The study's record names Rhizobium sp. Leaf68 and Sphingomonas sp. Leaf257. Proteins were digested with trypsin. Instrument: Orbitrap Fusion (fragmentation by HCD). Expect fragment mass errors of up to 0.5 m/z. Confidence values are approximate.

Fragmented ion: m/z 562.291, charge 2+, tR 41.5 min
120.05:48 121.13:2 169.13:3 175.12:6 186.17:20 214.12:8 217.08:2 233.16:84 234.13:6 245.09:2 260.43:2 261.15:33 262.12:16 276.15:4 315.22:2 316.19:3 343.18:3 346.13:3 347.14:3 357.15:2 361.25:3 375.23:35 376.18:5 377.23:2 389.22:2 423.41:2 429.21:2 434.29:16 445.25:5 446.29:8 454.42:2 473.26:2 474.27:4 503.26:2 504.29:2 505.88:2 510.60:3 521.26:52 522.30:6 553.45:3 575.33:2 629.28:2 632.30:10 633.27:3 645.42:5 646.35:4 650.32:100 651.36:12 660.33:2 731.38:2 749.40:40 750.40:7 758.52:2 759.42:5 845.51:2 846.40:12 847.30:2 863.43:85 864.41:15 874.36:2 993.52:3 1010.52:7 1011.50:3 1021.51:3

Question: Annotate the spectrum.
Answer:
175.12  y1
276.15  y2
377.23  y3
434.29  y4
521.26  y5
650.32  y6
749.40  y7
863.43  y8
1010.52  y9
261.15  b2
375.23  b3
474.27  b4
503.26  y5-H2O
504.29  y5-NH3
632.30  y6-H2O
731.38  y7-H2O
845.51  y8-H2O
846.40  y8-NH3
993.52  y9-NH3
357.15  b3-H2O
233.16  a2
446.29  a4
553.45  prec-H2O^2+
120.05  imm. F
376.18  b3 13C
522.30  y5 13C
651.36  y6 13C
750.40  y7 13C
847.30  y8-NH3 13C
864.41  y8 13C
1011.50  y9 13C

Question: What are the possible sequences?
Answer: LFNVESGTTR - 99%

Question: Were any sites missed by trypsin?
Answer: None were missed.

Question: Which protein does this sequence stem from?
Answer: Aspartyl/glutamyl-tRNA(Asn/Gln) amidotransferase subunit B (gatB, A0ABU5LRN3, Sphingomonas sanguinis), residues 263 to 272.

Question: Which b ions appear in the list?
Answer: b2, b3 and b4.